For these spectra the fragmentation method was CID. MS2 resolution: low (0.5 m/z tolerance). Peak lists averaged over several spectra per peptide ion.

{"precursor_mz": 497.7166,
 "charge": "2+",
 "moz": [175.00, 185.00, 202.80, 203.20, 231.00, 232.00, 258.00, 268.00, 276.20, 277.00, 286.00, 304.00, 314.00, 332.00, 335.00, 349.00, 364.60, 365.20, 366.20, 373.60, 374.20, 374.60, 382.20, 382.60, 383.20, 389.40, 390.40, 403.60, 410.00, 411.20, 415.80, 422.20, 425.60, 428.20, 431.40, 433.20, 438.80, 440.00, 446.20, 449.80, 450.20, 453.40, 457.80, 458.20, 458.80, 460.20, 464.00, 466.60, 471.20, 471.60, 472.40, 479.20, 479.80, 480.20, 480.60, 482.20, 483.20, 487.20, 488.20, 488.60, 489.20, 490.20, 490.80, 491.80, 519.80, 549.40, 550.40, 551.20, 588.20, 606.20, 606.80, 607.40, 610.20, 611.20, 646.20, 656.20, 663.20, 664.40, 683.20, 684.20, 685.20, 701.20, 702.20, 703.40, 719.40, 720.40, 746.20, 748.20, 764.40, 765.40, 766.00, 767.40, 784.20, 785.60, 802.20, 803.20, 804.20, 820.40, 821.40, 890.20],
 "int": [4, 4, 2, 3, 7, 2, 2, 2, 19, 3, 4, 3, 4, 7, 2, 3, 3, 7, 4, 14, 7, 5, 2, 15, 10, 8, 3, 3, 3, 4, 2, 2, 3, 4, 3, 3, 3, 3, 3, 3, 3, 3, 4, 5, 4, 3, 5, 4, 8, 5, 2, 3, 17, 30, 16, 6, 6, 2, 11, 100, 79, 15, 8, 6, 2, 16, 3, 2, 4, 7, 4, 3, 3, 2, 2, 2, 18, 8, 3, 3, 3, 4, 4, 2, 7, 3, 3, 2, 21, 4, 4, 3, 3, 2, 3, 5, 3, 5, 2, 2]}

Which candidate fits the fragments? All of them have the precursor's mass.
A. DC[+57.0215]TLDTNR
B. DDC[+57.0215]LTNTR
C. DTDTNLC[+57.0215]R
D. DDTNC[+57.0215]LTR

D: DDTNC[+57.0215]LTR. In terms of matched b and y ions, the counts are 7 for A, 10 for B, 8 for C and 14 for D.

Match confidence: very high, 99%
Interpreted peaks: y2 276.20 | y3 389.40 | y4 549.40 | y5 663.20 | y6 764.40 | y6 2+ 382.60 | b2 231.00 | b4 446.20 | b5 606.20 | b6 719.40 | b7 820.40 | b4-H2O 428.20 | b5-H2O 588.20 | precursor-H2O 2+ 488.60 | y4 isotope 550.40 | b6 isotope 720.40 | y6 isotope 765.40 | b7 isotope 821.40